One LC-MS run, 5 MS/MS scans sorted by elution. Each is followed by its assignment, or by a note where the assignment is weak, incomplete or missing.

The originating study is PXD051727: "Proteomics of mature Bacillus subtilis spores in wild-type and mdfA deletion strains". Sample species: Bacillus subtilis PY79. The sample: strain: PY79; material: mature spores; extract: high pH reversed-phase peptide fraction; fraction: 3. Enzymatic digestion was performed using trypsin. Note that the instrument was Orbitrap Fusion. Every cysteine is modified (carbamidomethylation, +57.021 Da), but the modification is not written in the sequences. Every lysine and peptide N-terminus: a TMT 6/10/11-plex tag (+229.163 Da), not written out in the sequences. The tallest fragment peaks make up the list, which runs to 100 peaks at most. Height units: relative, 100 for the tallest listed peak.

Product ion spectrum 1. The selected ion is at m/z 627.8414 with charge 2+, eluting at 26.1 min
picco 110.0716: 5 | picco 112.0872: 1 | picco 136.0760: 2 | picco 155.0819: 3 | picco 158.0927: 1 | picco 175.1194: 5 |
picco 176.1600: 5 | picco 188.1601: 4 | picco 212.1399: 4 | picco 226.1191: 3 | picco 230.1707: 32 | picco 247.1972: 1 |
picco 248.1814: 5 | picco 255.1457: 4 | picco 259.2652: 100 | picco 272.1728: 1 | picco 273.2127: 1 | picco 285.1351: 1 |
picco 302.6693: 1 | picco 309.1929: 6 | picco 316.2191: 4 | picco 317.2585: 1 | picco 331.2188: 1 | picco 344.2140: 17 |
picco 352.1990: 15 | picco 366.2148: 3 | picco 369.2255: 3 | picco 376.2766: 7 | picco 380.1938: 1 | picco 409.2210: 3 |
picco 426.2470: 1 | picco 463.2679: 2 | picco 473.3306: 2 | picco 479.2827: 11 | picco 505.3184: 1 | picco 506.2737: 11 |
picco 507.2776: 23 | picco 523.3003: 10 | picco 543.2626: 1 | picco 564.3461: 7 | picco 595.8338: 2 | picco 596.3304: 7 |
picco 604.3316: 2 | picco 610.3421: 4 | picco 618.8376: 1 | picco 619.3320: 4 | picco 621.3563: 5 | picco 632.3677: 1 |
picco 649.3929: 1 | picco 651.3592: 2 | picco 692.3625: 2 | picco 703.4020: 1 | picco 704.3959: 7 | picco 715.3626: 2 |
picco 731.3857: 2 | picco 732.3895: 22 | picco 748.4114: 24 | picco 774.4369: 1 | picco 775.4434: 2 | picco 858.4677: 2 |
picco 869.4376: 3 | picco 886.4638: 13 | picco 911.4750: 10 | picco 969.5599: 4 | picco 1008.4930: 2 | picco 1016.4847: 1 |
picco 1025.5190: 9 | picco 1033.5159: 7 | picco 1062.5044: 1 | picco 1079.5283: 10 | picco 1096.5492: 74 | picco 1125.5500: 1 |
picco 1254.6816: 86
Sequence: NYPQPGPPR (firm, 99%)
Backbone bonds with an ion: 8 of 8; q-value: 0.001; Protein match: Uncharacterized protein YqfQ (yqfQ, P54474); Protein positions: 10-18; Measured neutral mass: 1253.668 Da
What each peak is: R-NH3 immonium 112.0872, Y immonium 136.0760, y1-NH3 158.0927, y1 175.1194, intact tag 230.1707, y2-NH3 255.1457, y2 272.1728, a1 316.2191, b1 344.2140, y3-NH3 352.1990, y3 369.2255, int PQPG 380.1938, y4-NH3 409.2210, y4 426.2470, a2 479.2827, y5-NH3 506.2737, b2 507.2776, y5 523.3003, b3 604.3316, precursor-H2O^2 618.8376, precursor-NH3^2 619.3320, y6 651.3592, a4 704.3959, b4-NH3 715.3626, y7-NH3 731.3857, b4 732.3895, y7 748.4114, a6 858.4677, b6-NH3 869.4376, b6 886.4638, y8 911.4750, precursor 1254.6816

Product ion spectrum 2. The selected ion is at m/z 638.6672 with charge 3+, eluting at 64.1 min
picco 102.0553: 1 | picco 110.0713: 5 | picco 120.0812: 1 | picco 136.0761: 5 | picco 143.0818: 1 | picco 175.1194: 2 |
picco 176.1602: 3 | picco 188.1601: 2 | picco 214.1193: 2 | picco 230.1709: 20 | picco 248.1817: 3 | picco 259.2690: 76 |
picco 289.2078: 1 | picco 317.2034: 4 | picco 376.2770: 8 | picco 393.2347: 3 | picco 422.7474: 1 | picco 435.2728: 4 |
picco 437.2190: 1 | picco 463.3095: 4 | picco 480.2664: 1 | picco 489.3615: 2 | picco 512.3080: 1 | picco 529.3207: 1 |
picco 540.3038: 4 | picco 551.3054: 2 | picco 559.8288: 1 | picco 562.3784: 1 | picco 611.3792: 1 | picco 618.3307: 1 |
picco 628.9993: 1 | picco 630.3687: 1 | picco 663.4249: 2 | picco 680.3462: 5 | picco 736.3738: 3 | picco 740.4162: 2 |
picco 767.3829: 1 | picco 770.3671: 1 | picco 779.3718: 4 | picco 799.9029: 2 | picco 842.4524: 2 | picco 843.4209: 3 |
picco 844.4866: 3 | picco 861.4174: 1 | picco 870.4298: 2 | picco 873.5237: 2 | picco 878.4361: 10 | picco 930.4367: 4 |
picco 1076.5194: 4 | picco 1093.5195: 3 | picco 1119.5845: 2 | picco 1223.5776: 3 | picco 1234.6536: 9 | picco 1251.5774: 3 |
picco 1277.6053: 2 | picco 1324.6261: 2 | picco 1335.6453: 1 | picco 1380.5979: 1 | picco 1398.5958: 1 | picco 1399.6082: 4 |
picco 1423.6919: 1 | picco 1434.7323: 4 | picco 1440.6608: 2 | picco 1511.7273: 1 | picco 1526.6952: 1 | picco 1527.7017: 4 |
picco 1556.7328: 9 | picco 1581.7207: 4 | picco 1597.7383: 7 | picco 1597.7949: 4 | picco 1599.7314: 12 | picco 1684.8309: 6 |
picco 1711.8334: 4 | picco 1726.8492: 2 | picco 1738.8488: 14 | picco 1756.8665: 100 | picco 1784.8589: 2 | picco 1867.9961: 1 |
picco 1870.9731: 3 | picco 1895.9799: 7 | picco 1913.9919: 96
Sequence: SYAESYLGETVSK with a sodium ion in place of a proton (+21.982 Da) (unlocalised) (tentative, 40%)
Measured neutral mass: 1912.980 Da
What each peak is: E immonium 102.0553, Y immonium 136.0761, intact tag 230.1709, a1 289.2078, b1 317.2034, y1 376.2770, y2 463.3095, b2 480.2664, b3 551.3054, y3 562.3784, y4 663.4249, b4 680.3462, b5 767.3829, b6 930.4367, a9 1223.5776, y9 1234.6536, b9 1251.5774, y11 1434.7323, y12 1597.7949, precursor 1913.9919

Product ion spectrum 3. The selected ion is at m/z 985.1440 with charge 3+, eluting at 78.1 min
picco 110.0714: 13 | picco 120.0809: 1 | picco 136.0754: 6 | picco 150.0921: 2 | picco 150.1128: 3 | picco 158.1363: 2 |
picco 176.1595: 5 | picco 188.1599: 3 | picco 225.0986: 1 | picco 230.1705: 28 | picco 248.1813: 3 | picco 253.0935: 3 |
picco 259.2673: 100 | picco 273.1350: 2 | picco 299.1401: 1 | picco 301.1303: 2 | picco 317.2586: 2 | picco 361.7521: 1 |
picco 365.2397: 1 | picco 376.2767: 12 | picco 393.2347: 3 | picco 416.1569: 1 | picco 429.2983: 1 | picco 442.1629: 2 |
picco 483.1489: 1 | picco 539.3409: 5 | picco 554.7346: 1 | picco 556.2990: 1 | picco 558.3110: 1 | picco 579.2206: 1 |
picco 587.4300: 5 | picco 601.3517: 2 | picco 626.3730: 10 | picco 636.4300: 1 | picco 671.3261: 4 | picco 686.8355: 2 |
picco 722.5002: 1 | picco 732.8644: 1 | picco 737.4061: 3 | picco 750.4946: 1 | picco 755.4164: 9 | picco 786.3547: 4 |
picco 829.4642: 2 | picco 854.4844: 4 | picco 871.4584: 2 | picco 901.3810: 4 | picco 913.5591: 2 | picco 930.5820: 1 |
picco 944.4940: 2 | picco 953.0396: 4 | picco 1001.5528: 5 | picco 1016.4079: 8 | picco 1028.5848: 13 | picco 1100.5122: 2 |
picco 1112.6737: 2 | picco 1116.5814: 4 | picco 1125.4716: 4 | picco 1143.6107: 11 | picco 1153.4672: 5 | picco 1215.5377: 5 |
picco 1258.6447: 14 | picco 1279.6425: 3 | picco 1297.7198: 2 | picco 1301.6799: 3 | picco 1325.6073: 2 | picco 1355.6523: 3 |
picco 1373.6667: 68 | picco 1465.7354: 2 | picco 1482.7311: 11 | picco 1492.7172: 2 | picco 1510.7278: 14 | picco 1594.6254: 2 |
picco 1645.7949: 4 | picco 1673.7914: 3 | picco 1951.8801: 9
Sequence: KYYDDDDHYYDFVESYK at M+1 (firm, 99%)
Backbone bonds with an ion: 16 of 16; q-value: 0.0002; Protein match: Uncharacterized protein YnzH (ynzH, O31802); Protein positions: 67-83; Measured neutral mass: 2952.410 Da (M+1 peak)
What each peak is: H immonium 110.0714, F immonium 120.0809, Y immonium 136.0754, int DH-CO 225.0986, intact tag 230.1705, int DH 253.0935, int HY-CO 273.1350, int HY 301.1303, y1 376.2767, int DHY 416.1569, int YYD 442.1629, int DDDH 483.1489, y2 539.3409, int DHYY 579.2206, b1 587.4300, y3 626.3730, a2 722.5002, y4-H2O 737.4061, b2 750.4946, y4 755.4164, y5 854.4844, b3 913.5591, y6 1001.5528, b4 1028.5848, y7 1116.5814, b5 1143.6107, b6 1258.6447, y8 1279.6425, b7-H2O 1355.6523, b7 1373.6667, a8 1482.7311, b8-H2O 1492.7172, b8 1510.7278, a9 1645.7949, b9 1673.7914, b11 1951.8801

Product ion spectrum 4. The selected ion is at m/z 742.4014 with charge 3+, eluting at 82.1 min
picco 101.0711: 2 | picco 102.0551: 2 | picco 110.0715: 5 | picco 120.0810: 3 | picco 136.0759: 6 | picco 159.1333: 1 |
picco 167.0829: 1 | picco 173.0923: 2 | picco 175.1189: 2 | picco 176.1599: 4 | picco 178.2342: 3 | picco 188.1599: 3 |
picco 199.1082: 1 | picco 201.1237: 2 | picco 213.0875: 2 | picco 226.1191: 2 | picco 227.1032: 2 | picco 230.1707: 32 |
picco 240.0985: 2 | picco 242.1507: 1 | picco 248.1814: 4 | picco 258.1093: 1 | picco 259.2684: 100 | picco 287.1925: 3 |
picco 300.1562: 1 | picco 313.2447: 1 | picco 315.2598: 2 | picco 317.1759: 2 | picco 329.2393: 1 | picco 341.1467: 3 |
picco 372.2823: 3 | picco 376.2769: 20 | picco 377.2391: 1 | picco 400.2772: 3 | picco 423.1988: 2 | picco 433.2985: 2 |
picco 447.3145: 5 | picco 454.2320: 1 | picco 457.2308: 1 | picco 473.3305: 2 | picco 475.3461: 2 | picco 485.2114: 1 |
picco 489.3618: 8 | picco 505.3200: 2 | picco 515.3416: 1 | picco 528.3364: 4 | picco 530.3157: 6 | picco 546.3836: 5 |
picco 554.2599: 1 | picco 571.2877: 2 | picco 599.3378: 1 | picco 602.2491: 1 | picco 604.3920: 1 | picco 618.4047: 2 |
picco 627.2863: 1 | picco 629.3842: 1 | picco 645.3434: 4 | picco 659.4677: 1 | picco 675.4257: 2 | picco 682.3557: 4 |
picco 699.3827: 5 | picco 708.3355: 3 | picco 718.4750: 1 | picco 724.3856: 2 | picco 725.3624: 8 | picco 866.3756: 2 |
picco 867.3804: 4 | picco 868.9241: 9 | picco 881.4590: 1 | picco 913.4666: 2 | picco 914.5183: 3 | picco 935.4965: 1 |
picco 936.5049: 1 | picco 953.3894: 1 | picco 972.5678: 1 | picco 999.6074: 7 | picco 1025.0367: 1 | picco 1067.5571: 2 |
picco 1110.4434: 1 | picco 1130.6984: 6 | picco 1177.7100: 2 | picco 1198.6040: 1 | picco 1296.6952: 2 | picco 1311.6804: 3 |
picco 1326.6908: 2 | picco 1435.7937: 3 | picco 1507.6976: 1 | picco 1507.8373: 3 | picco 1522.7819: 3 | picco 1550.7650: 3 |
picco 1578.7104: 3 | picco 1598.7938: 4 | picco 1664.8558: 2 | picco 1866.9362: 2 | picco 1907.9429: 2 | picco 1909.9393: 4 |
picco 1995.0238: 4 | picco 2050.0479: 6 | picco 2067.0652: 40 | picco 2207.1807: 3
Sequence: GIQVGTEIMSGPEADIK plus a sodium ion in place of a proton (+21.982 Da), site not determined (tentative, 40%)
Measured neutral mass: 2224.182 Da
What each peak is: Q immonium 101.0711, E immonium 102.0551, intact tag 230.1707, b1 287.1925, a2 372.2823, y1 376.2769, b2 400.2772, y2 489.3618, b3 528.3364, y3 604.3920, y4 675.4257, y15^2 913.4666, b7 914.5183, y8 1067.5571, y9 1198.6040, y10 1311.6804, a13 1522.7819, b13 1550.7650, y13 1598.7938

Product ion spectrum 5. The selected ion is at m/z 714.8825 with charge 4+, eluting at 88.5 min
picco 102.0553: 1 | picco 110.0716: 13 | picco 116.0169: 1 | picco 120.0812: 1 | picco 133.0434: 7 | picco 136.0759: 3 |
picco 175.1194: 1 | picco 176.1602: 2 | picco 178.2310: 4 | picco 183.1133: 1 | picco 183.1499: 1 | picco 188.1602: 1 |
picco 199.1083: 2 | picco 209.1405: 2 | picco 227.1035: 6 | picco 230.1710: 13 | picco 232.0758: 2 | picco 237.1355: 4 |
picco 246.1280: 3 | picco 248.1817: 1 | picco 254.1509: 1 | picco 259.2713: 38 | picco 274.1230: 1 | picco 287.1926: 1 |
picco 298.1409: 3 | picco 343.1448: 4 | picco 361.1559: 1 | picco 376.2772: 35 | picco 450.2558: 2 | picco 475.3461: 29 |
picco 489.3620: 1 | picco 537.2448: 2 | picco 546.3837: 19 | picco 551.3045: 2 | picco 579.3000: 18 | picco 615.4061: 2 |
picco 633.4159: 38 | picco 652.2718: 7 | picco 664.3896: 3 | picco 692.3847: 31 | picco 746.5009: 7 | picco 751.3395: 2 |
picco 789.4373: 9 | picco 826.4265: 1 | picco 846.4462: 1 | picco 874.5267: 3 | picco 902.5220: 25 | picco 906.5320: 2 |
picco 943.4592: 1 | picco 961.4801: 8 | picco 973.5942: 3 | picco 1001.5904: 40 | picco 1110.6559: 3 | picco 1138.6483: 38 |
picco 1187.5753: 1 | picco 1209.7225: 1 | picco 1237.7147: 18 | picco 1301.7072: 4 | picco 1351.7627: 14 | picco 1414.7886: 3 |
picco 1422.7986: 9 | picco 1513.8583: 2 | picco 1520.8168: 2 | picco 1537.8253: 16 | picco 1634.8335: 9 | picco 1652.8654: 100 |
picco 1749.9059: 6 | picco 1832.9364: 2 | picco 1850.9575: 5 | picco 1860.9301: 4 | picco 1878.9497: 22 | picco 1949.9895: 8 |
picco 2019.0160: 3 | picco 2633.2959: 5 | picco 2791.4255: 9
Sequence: GYEIPIVHVNADDPEACLSAVK at M+1 (firm, 99%)
Backbone bonds with an ion: 21 of 21; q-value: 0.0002; Protein match: 2-oxoglutarate dehydrogenase E1 component (odhA, P23129); Protein positions: 419-440; Measured neutral mass: 2855.501 Da (M+1 peak)
What each peak is: E immonium 102.0553, H immonium 110.0716, C(cam) immonium 133.0434, Y immonium 136.0759, int PE-CO 199.1083, int VH-CO 209.1405, int PE 227.1035, intact tag 230.1710, int AC 232.0758, int VH 237.1355, int CL-CO 246.1280, int CL 274.1230, b1 287.1926, int PEA 298.1409, int CLS-H2O 343.1448, int CLS 361.1559, y1 376.2772, b2 450.2558, y2 475.3461, y3 546.3837, a3 551.3045, b3 579.3000, y4-H2O 615.4061, y4 633.4159, a4 664.3896, b4 692.3847, y5 746.5009, b5 789.4373, a6 874.5267, b6 902.5220, y6 906.5320, a7 973.5942, b7 1001.5904, a8 1110.6559, b8 1138.6483, a9 1209.7225, b9 1237.7147, b10 1351.7627, b11 1422.7986, b12 1537.8253, b13-H2O 1634.8335, b13 1652.8654, b14 1749.9059, a15 1850.9575, b15-H2O 1860.9301, b15 1878.9497, b16 1949.9895